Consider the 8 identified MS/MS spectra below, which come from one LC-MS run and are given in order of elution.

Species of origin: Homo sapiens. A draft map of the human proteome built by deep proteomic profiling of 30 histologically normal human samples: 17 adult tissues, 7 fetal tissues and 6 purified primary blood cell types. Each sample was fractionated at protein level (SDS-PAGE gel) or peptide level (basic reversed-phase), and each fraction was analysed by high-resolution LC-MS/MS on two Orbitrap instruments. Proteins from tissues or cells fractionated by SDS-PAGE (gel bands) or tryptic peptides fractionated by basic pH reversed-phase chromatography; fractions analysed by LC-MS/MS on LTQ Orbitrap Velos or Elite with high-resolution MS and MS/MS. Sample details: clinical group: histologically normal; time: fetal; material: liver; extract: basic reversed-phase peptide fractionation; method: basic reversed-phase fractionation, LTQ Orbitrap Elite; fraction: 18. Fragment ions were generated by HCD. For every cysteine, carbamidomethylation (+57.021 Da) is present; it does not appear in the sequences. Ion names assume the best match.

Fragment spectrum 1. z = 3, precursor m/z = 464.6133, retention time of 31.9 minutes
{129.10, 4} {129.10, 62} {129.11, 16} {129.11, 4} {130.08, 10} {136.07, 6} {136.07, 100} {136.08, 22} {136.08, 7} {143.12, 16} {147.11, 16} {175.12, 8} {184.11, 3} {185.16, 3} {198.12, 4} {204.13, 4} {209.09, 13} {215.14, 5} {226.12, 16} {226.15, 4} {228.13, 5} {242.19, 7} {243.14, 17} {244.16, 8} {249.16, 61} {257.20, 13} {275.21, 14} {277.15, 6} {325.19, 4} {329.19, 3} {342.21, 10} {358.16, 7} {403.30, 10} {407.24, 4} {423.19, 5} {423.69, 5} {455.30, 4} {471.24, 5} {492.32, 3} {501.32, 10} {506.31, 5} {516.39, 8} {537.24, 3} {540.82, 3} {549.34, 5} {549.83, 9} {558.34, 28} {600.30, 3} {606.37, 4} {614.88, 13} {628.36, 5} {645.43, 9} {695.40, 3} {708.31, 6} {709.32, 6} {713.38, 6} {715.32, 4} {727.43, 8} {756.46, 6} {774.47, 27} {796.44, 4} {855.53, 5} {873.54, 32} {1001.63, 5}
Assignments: 129.10 y1-H2O, 130.08 y1-NH3, 136.07 imm(Y), 147.11 y1, 228.13 int(IN), 242.19 int(LK), 243.14 int(NK), 249.16 a2, 257.20 y2-H2O, 275.21 y2, 277.15 b2, 342.21 int(NKV), 358.16 int(VEE), 403.30 y3, 455.30 int(INKV), 471.24 int(VEEL), 492.32 y8-H2O^2, 501.32 y8^2, 516.39 y4, 549.34 y9-H2O^2, 549.83 y9-NH3^2, 558.34 y9^2, 606.37 y10-NH3^2, 614.88 y10^2, 645.43 y5, 756.46 y6-H2O, 774.47 y6, 855.53 y7-H2O, 873.54 y7, 1001.63 y8
Top candidate: YINKVEELKKK
Reliability: 0.99
Other candidates: n/a
Calculated mass: 1390.8184 Da; Order not shown by the fragments: none

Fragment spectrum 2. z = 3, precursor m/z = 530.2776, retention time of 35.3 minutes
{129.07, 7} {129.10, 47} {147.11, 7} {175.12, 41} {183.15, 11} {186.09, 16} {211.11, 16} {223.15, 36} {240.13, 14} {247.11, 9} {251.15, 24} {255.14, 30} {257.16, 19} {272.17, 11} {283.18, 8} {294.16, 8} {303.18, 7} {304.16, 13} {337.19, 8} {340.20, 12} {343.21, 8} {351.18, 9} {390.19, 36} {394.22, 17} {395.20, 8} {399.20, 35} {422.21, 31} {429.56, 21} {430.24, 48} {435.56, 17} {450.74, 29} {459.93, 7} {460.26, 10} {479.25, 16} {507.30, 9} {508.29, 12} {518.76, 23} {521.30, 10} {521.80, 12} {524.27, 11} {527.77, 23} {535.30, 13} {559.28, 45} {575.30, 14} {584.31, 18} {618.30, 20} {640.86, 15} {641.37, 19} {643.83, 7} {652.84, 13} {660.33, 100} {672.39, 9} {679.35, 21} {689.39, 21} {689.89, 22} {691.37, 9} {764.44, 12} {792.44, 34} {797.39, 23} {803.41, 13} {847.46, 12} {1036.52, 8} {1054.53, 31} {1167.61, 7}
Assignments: 129.07 b2, 175.12 y1, 186.09 b3, 223.15 int(HI-CO), 251.15 int(HI), 255.14 y2-NH3, 272.17 y2, 294.16 int(GVH), 343.21 y3, 351.18 int(GGVH), 390.19 y7-H2O^2, 394.22 a5, 395.20 int(HISG), 399.20 y7^2, 422.21 b5, 430.24 y4, 507.30 a6, 518.76 y10-H2O^2, 524.27 precursor-H2O^3, 527.77 y10^2, 535.30 b6, 559.28 y5, 575.30 y11-H2O^2, 584.31 y11^2, 643.83 y12-H2O^2, 652.84 y12^2, 660.33 y6, 679.35 b8, 764.44 a9, 792.44 b9, 797.39 y7, 1036.52 y10-H2O, 1054.53 y10, 1167.61 y11
Top candidate: AGGVHISGLHTESAPR
Reliability: 0.99
Other candidates: n/a
Calculated mass: 1587.8118 Da; Order not shown by the fragments: A1-G2, S7-G8

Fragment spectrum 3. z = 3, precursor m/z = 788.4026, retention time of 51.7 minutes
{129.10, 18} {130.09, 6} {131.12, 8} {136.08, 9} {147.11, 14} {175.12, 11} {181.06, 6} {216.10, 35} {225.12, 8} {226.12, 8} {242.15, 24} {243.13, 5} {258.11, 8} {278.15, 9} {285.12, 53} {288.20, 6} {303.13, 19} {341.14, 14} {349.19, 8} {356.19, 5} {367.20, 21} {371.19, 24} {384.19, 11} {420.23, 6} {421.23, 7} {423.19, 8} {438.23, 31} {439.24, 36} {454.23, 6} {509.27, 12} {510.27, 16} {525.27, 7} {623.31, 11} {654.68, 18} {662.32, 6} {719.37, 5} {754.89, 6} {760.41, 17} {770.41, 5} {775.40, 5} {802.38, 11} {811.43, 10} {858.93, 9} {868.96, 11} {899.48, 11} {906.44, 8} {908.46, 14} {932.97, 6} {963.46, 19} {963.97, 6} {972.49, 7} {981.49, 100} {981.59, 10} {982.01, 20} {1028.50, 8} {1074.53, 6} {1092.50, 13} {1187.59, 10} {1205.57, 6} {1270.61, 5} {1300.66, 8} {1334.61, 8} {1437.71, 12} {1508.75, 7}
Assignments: 129.10 y1-H2O, 130.09 y1-NH3, 147.11 y1, 216.10 b2, 285.12 b3-H2O, 303.13 b3, 341.14 int(PQD), 371.19 int(IQE), 384.19 b4-H2O, 454.23 int(PQDL), 525.27 int(PQDLA), 868.96 y15^2
Top candidate: SQSVPQDLAHIQERPASCIVK
Reliability: 0.90
Other candidates: n/a
Calculated mass: 2362.2063 Da; Order not shown by the fragments: S1-Q2, V4-Q6, D7-V20

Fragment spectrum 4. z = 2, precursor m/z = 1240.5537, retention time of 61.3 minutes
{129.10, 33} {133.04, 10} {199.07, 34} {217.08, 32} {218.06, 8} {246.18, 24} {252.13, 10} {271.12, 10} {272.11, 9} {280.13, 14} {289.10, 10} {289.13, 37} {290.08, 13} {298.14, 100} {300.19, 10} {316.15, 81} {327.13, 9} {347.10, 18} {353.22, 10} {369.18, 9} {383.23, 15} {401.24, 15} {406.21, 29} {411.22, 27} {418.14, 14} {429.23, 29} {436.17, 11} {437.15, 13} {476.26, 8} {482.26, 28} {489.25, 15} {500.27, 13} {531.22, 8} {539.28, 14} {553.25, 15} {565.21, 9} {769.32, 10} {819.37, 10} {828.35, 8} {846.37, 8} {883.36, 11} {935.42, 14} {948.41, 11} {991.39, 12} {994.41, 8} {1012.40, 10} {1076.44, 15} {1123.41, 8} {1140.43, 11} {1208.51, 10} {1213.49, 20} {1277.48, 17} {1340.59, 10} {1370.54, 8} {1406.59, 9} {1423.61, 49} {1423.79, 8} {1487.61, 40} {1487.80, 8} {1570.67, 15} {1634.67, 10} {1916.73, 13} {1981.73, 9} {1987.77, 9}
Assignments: 133.04 imm(C(cam)), 199.07 b2-H2O, 217.08 b2, 218.06 int(GC), 246.18 y2, 289.10 int(AGC), 289.13 int(CK), 290.08 int(CE), 298.14 b3-H2O, 300.19 int(SVL), 316.15 b3, 347.10 int(GCE), 401.24 a4, 406.21 y3, 411.22 b4-H2O, 418.14 int(AGCE), 429.23 b4, 436.17 int(M(ox)CK), 437.15 int(CEF), 476.26 int(PLHQ), 482.26 b5-H2O, 489.25 y4-CH4SO, 500.27 b5, 539.28 b6-H2O, 553.25 y4, 565.21 int(EM(ox)CK), 769.32 y6, 819.37 y7-CH4SO, 828.35 b8-H2O, 846.37 b8, 883.36 y7, 948.41 y8-CH4SO, 1012.40 y8
Top candidate: ESVLAGCEFPLHQENSEM(ox)CKV
Reliability: 0.99
Other candidates: n/a
Calculated mass: 2479.0818 Da; Order not shown by the fragments: E1-S2, G6-E8, F9-Q13, S16-E17, K20-V21

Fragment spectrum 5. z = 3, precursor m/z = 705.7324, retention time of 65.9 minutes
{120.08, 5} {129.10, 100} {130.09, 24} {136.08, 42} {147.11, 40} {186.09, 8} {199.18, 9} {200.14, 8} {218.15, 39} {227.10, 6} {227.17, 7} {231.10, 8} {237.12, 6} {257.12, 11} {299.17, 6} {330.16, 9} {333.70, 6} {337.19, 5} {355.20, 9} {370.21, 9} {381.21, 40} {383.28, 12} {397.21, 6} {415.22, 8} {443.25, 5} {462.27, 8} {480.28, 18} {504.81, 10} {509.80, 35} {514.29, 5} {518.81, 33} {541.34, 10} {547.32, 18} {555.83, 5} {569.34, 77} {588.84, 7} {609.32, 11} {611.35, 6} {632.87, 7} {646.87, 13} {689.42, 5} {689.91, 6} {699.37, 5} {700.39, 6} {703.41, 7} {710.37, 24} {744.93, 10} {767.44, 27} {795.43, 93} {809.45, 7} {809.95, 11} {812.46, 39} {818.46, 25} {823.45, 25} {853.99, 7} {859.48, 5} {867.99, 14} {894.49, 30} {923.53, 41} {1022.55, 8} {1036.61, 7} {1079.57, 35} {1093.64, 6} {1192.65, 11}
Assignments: 129.10 y1-H2O, 130.09 y1-NH3, 136.08 imm(Y), 147.11 y1, 186.09 int(GQ), 199.18 a2, 200.14 y2-H2O, 218.15 y2, 227.10 int(EP), 227.17 b2, 231.10 int(TE), 257.12 int(GQA), 299.17 int(LGQ), 330.16 int(TEV), 333.70 b6^2, 337.19 int(PEK-H2O), 355.20 int(PEK), 370.21 int(LGQA), 381.21 y3, 383.28 b3, 415.22 int(ALTE), 443.25 int(LTEV), 462.27 b8^2, 480.28 y4, 509.80 b9-H2O^2, 518.81 b9^2, 541.34 a5, 547.32 b10^2, 569.34 b5, 609.32 y5, 611.35 b11^2, 646.87 b12^2, 703.41 b13^2, 710.37 y6, 744.93 b14-H2O^2, 767.44 a7, 795.43 b7, 809.45 b15-H2O^2, 809.95 b15-H2O^2+i, 818.46 b15^2, 823.45 y7, 859.48 b16-NH3^2, 867.99 b16^2, 894.49 y8, 923.53 b8, 1022.55 y9, 1036.61 b9, 1079.57 y10, 1093.64 b10, 1192.65 y11
Top candidate: ILRGEPEKLGQALTEVYAK
Reliability: 0.99
Other candidates: n/a
Calculated mass: 2114.1736 Da; Order not shown by the fragments: G4-E5

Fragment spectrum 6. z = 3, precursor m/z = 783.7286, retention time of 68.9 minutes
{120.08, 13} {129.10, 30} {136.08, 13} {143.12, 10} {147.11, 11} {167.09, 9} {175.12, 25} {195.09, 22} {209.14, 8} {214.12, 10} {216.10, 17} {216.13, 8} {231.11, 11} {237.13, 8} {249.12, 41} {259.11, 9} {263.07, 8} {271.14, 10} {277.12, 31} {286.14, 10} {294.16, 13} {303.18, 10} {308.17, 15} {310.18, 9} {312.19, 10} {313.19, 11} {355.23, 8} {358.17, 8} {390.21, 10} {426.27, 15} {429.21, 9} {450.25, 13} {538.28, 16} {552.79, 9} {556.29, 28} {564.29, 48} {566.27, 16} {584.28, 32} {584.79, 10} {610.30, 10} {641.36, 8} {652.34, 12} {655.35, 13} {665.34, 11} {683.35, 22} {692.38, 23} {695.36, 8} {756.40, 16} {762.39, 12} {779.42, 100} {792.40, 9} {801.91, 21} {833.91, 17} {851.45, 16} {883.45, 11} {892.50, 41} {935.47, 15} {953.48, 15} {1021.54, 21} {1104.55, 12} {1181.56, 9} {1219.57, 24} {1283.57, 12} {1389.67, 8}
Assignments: 120.08 imm(F), 167.09 int(GH-CO), 175.12 y1, 195.09 int(GH), 209.14 int(HV-CO), 214.12 int(VGG), 216.13 int(SK), 237.13 int(HV), 249.12 a2, 259.11 b2-H2O, 263.07 int(DM(ox)), 271.14 int(GGVG), 277.12 b2, 286.14 int(GID), 294.16 int(GHV), 303.18 y2, 308.17 int(LGH), 313.19 int(VGGV), 390.21 y6^2, 429.21 b4-H2O, 450.25 y3, 552.79 y9-CH4SO^2, 556.29 a5, 564.29 y4, 566.27 b5-H2O, 584.28 b5, 584.79 y9^2, 655.35 a6, 665.34 b6-H2O, 683.35 b6, 692.38 y5, 762.39 y6-NH3, 779.42 y6, 801.91 y15-CH4SO^2, 833.91 y15^2, 851.45 y16-CH4SO^2, 883.45 y16^2, 892.50 y7, 935.47 b10-H2O, 953.48 b10, 1021.54 y8
Top candidate: EFLGHVGGVGIDM(ox)EISKNFQR
Reliability: 0.99
Other candidates: n/a
Calculated mass: 2348.1583 Da; Order not shown by the fragments: E1-F2, L3-H5, G7-G10, I11-D12

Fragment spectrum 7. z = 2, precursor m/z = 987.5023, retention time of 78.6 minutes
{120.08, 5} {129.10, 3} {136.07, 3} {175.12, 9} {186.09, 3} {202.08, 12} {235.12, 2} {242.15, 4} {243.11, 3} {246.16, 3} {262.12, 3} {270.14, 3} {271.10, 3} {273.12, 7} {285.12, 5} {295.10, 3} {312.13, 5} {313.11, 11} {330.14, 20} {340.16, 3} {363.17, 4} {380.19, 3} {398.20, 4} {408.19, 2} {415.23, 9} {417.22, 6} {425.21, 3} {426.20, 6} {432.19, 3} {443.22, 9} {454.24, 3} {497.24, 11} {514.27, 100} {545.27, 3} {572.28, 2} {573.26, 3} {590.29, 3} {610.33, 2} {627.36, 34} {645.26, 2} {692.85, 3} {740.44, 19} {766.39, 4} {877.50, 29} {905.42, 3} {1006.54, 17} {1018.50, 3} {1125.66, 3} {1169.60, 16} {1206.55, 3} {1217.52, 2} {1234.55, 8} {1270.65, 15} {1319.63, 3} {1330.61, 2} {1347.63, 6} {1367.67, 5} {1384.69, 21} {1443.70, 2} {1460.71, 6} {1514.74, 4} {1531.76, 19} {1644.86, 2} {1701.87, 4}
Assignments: 120.08 imm(F), 136.07 imm(Y), 175.12 y1, 186.09 int(NA), 202.08 b2, 242.15 int(AGL), 243.11 int(NAG), 246.16 y2, 262.12 int(FN), 273.12 b3, 312.13 b4-H2O, 313.11 b4-NH3, 330.14 b4, 340.16 int(PGNA), 363.17 int(FNT), 380.19 int(EHL), 415.23 a5, 417.22 y4, 425.21 b5-H2O, 426.20 b5-NH3, 443.22 b5, 497.24 y5-NH3, 514.27 y5, 572.28 b6-H2O, 573.26 b6-NH3, 590.29 b6, 610.33 y6-NH3, 627.36 y6, 692.85 y12^2, 740.44 y7, 766.39 y13^2, 877.50 y8, 1006.54 y9, 1169.60 y10, 1206.55 a11, 1217.52 b11-NH3, 1234.55 b11, 1270.65 y11, 1319.63 a12, 1330.61 b12-NH3, 1347.63 b12, 1367.67 y12-NH3, 1384.69 y12, 1443.70 b13-NH3, 1460.71 b13, 1514.74 y13-NH3, 1531.76 y13, 1644.86 y14, 1701.87 y15
Top candidate: SNAGLFNTYEHLLPGNAR
Reliability: 0.99
Other candidates: n/a
Calculated mass: 1972.9755 Da; Order not shown by the fragments: S1-N2, G15-N16

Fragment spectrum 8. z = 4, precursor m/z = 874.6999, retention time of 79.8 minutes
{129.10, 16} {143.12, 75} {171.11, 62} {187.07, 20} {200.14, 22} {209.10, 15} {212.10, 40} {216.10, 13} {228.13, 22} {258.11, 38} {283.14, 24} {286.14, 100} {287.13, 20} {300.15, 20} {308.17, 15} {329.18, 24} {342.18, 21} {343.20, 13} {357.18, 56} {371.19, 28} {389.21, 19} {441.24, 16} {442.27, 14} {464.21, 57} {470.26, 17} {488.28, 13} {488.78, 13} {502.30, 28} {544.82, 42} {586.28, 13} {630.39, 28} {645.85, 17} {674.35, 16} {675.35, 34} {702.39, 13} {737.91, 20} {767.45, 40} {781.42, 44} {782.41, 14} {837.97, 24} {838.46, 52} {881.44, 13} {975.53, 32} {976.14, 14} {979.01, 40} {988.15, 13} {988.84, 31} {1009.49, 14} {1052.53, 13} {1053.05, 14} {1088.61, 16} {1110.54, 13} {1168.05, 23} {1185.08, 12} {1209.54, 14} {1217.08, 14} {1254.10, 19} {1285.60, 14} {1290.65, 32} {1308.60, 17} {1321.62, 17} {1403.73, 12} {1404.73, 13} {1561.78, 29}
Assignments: 143.12 a2, 171.11 b2, 258.11 int(ADA), 283.14 int(PNA), 286.14 b3, 287.13 int(TNA), 300.15 int(DAL), 308.17 int(VAH), 329.18 a4, 343.20 int(ALSA), 357.18 b4, 371.19 int(ADAL), 389.21 y3, 442.27 a5, 470.26 b5, 488.28 y8^2, 488.78 y8^2+i, 502.30 y4, 544.82 y9^2, 630.39 y5, 645.85 y11^2, 702.39 y12^2, 737.91 y13^2, 767.45 y6, 781.42 y14^2, 837.97 y15^2, 1561.78 y29-NH3^2
Top candidate: VADALTNAVAHVDDM(ox)PNALSALSDLHAHKLRVD
Reliability: 0.90
Other candidates: n/a
Calculated mass: 3494.7576 Da; Order not shown by the fragments: V1-A2, T6-A18, S23-D24, H26-A27, R31-D33